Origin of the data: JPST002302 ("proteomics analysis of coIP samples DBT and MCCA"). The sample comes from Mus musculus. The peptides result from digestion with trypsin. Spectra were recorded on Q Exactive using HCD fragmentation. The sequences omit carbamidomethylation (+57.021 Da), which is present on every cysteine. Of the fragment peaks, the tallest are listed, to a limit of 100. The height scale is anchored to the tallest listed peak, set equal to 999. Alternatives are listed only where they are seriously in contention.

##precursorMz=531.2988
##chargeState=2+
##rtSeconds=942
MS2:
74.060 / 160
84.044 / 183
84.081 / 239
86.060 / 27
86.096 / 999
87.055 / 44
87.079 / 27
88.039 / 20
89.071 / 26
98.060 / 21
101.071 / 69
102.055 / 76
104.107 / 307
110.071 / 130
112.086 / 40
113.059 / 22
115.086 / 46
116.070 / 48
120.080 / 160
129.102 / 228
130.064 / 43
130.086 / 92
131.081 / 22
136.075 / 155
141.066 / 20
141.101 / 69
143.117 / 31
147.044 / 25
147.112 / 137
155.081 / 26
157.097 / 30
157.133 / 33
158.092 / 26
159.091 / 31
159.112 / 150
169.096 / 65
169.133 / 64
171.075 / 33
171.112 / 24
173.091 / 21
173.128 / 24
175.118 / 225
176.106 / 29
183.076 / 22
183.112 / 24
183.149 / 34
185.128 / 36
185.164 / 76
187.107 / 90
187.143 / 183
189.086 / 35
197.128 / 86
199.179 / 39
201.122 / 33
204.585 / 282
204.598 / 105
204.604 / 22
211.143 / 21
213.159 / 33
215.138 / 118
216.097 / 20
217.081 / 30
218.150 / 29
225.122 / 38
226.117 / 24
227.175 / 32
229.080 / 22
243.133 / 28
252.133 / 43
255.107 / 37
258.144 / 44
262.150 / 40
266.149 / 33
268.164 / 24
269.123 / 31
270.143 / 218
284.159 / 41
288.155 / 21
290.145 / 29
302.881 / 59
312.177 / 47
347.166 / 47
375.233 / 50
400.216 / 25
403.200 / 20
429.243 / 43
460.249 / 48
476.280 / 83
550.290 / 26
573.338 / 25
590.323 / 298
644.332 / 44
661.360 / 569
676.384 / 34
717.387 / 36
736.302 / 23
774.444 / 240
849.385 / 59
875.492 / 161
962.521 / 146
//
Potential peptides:
#1 VSTLANTLSR 99%
Modifications: none | Formula: C44H80N14O16 | Bonds covered: 9 of 9 | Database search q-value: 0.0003 | From protein: Perilipin-1 (Plin1, Q8CGN5) | Location: 221-230 | Protein's organism: Mus musculus | Stretches of unproven order: none
Peak annotations:
  74.060 imm T
  86.096 imm L/I
  87.055 imm N
  112.086 imm R-NH3
  157.133 LA-CO internal
  158.092 y1-NH3
  159.112 a2
  169.096 b2-H2O
  171.075 ST-H2O internal
  173.128 LS-CO internal
  175.118 y1
  183.112 LS-H2O internal
  185.128 LA internal
  187.107 b2
  187.143 TL-CO internal
  189.086 ST internal
  197.128 TL-H2O internal
  201.122 LS internal
  215.138 TL internal
  216.097 NT internal
  262.150 y2
  270.143 b3-H2O
  288.155 b3
  375.233 y3
  400.216 TLAN internal
  429.243 y8-H2O++
  476.280 y4
  590.323 y5
  644.332 y6-NH3
  661.360 y6
  774.444 y7
  875.492 y8
  962.521 y9